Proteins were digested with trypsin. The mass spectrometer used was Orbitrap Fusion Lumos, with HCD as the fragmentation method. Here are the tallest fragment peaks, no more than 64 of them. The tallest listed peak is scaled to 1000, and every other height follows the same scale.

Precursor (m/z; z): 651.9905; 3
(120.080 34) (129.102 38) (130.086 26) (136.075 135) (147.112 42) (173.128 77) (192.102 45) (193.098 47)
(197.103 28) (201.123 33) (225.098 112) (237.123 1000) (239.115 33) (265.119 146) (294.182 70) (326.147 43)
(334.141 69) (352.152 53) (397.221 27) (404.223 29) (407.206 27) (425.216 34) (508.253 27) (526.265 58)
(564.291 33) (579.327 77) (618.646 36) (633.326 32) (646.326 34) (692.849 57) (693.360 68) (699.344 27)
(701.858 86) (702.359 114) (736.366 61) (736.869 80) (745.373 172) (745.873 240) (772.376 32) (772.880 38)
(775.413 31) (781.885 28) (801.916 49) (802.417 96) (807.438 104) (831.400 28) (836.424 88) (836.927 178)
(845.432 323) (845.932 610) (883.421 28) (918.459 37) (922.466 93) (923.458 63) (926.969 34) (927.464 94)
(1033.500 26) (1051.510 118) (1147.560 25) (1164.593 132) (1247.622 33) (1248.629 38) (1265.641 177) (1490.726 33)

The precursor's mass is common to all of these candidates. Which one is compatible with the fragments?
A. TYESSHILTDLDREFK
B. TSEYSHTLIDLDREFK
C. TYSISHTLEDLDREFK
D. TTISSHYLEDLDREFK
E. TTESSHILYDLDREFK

Choice C (TYSISHTLEDLDREFK).

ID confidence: very high, 99%
Fragment assignments: immonium F = 120.080; y1-H2O = 129.102; y1-NH3 = 130.086; immonium Y = 136.075; y1 = 147.112; int SI-CO = 173.128; int SH-CO = 197.103; int SI = 201.123; int SH = 225.098; a2 = 237.123; int HT = 239.115; b2 = 265.119; y2 = 294.182; int SHT = 326.147; b3-H2O = 334.141; b3 = 352.152; y6 2+ = 404.223; int SISH = 425.216; y8 2+ = 526.265; y4 = 579.327; y10 2+ = 633.326; y11-H2O 2+ = 692.849; y11 2+ = 701.858; y11 2+ M+1 = 702.359; y12-H2O 2+ = 736.366; y12-H2O 2+ M+1 = 736.869; y12 2+ = 745.373; y12 2+ M+1 = 745.873; y13 2+ = 801.916; y6 = 807.438; y14-H2O 2+ = 836.424; y14 2+ = 845.432; y14 2+ M+1 = 845.932; y15-NH3 2+ = 918.459; y7 = 922.466; y15 2+ = 926.969; y8-H2O = 1033.500; y8 = 1051.510; y9-NH3 = 1147.560; y9 = 1164.593; y10-H2O = 1247.622; y10-NH3 = 1248.629; y10 = 1265.641